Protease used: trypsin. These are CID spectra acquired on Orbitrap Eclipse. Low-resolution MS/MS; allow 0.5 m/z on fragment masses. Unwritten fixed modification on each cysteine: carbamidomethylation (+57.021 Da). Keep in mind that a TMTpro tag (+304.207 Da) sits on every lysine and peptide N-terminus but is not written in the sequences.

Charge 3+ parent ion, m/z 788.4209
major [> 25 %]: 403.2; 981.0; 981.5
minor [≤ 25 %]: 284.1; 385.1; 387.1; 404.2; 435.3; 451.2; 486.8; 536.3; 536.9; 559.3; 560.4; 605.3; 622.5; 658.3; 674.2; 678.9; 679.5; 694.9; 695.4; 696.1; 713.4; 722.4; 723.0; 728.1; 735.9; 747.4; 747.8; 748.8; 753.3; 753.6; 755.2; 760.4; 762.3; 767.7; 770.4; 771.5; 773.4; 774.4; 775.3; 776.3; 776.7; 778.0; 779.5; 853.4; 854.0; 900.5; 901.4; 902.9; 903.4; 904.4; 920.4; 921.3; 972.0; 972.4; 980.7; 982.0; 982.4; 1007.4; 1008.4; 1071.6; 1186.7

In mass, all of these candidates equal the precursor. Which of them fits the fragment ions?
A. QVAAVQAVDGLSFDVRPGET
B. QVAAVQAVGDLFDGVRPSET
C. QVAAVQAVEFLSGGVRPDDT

(A)
The number of matched b and y ions is 14 for A, 8 for B and 8 for C.

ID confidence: high
What each peak is: 403.2 (y4+), 559.3 (y5+), 658.3 (y6+), 920.4 (y8+), 1007.4 (y9+), 536.3 (b8++), 622.5 (b10++), 678.9 (b11++), 722.4 (b12++), 853.4 (b14++), 902.9 (b15++), 981.0 (b16++), 773.4 (y7+ or b5+), 404.2 (y4+ isotope), 560.4 (y5+ isotope), 921.3 (y8+ isotope), 1008.4 (y9+ isotope)